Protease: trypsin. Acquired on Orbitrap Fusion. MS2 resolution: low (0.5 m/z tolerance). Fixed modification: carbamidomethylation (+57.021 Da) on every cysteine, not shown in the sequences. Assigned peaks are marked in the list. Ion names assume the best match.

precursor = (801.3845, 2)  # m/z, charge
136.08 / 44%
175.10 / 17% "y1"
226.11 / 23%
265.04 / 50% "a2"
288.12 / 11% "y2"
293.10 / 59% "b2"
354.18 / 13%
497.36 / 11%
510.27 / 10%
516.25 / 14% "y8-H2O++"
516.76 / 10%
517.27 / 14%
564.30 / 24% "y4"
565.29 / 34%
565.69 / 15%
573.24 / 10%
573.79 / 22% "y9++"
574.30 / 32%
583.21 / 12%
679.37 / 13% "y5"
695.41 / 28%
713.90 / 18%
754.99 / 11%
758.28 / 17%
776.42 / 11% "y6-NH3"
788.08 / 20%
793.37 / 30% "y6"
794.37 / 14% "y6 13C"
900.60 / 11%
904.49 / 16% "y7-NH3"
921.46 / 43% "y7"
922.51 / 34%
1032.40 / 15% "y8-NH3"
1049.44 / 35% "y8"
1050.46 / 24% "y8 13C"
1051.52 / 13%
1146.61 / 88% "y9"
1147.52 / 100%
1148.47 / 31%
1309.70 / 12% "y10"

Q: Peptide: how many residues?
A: 12 residues long.

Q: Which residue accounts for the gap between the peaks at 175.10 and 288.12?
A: Gap 113.02: leucine or isoleucine (L/I), residue mass 113.08.

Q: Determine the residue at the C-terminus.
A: Arginine, i.e. R.

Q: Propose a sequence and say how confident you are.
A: YEYPQQNDYIIR, 0.99

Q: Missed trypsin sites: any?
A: There are none.